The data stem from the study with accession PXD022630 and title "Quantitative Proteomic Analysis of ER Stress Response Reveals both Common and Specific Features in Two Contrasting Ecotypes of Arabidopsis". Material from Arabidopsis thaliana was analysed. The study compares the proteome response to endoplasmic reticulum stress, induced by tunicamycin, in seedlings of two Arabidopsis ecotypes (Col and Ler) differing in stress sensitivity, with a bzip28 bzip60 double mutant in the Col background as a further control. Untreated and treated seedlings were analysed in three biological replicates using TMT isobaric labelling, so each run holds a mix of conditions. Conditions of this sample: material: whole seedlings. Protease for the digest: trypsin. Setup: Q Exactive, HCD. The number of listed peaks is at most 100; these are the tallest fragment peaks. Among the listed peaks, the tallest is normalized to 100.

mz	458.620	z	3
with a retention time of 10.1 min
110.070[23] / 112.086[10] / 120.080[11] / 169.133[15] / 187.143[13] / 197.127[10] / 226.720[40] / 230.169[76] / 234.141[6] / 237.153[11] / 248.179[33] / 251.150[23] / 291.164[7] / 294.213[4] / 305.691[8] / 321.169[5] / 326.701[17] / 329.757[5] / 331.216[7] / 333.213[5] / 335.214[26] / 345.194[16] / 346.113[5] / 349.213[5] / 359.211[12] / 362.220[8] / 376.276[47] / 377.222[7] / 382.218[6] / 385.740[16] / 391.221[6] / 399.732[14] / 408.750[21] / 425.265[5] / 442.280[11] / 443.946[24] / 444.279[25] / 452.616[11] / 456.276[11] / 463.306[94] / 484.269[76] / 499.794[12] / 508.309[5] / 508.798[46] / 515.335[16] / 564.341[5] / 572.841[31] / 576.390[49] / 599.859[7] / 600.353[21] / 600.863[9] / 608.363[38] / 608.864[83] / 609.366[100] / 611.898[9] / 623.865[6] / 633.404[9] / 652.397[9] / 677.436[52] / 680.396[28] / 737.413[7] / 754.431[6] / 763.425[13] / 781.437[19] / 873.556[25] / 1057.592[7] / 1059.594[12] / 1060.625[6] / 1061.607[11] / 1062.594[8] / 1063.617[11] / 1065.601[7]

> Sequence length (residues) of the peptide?
Its length is 8 residues.

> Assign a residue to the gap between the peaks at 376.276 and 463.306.
The gap amounts to 87.030; the matching residue is serine (S) at residue mass 87.032.

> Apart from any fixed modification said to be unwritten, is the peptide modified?
Yes, list a TMT 6/10/11-plex tag on the N-terminus and a TMT 6/10/11-plex tag on K8.

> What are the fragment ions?
y1	376.28
y2	463.31
y3	576.39
y4	677.44
y6	873.56
y7(2+)	515.34
b1	345.19
b2(2+)	251.15
b4(2+)	349.21
b5(2+)	399.73
b6(2+)	456.28
b7(2+)	499.79
b2-NH3	484.27
b3-NH3(2+)	291.16
b4-NH3	680.40
b5-NH3	781.44
b5-NH3(2+)	391.22
parent-H2O(3+)	452.62
imm(R-NH3)	112.09
cleaved tag	230.17

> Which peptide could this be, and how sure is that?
{"[+229.1629]-DRPVTLSK[+229.1629]": "high, 99%"}

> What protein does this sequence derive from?
Ribosome assembly factor mrt4 (RDP1, Q94AK8), residues 7 to 14 (not unique: other genes encoding it, 2).

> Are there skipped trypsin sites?
The peptide contains none.